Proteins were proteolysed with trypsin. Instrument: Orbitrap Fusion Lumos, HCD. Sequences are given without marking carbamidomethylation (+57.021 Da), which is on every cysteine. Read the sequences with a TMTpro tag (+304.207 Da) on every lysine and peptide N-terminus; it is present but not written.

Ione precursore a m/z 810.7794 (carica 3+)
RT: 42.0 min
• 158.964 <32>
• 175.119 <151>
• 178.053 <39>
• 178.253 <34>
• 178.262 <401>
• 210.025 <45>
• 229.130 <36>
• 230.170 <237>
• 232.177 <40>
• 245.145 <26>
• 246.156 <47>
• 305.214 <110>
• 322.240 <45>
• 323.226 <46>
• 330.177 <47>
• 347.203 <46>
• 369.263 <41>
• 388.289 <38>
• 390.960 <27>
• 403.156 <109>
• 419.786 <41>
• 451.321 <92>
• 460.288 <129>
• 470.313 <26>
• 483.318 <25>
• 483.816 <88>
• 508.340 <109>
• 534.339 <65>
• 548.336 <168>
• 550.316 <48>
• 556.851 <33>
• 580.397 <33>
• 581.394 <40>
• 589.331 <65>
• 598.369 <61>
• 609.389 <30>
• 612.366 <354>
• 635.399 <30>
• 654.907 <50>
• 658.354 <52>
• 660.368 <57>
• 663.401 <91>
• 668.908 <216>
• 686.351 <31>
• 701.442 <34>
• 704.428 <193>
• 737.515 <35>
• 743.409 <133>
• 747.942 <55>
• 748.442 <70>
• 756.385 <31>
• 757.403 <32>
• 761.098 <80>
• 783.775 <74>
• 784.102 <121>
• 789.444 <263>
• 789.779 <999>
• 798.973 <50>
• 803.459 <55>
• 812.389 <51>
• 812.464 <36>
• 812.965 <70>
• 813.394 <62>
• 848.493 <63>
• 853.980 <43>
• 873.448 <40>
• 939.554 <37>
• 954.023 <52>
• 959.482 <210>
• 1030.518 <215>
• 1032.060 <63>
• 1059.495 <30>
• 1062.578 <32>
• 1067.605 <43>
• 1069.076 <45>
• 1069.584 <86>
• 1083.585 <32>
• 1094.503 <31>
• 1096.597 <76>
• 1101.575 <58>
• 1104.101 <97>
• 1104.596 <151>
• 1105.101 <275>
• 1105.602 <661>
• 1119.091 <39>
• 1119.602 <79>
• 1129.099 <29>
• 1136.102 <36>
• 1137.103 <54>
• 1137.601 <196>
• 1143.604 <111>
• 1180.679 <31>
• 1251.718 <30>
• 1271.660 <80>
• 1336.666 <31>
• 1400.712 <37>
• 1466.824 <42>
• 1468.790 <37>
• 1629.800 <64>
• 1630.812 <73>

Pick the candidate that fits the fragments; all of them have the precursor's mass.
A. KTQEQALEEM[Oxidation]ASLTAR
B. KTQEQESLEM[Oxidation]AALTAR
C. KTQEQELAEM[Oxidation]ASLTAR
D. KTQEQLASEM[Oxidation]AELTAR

Option: D; peptide: KTQEQLASEM[Oxidation]AELTAR.

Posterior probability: 99%
Peak labels: 175.119 -> y1; 229.130 -> y2-NH3; 246.156 -> y2; 305.214 -> intact tag; 330.177 -> y3-NH3; 347.203 -> y3; 369.263 -> b1^2+; 419.786 -> b2^2+; 460.288 -> y4; 483.816 -> b3^2+; 548.336 -> b4^2+; 589.331 -> y5; 612.366 -> b5^2+; 660.368 -> y6; 668.908 -> b6^2+; 704.428 -> b7^2+; 737.515 -> b1; 743.409 -> y7-CH4SO; 747.942 -> b8^2+; 748.442 -> b8^2+ isotope; 789.444 -> p-CH4SO^3+; 803.459 -> b9-H2O^2+; 812.464 -> b9^2+; 812.965 -> b9^2+ isotope; 959.482 -> y9-CH4SO; 1030.518 -> y10-CH4SO; 1119.602 -> b15-H2O^2+; 1143.604 -> y11-CH4SO; 1271.660 -> y12-CH4SO; 1629.800 -> y15-CH4SO; 1630.812 -> y15-CH4SO isotope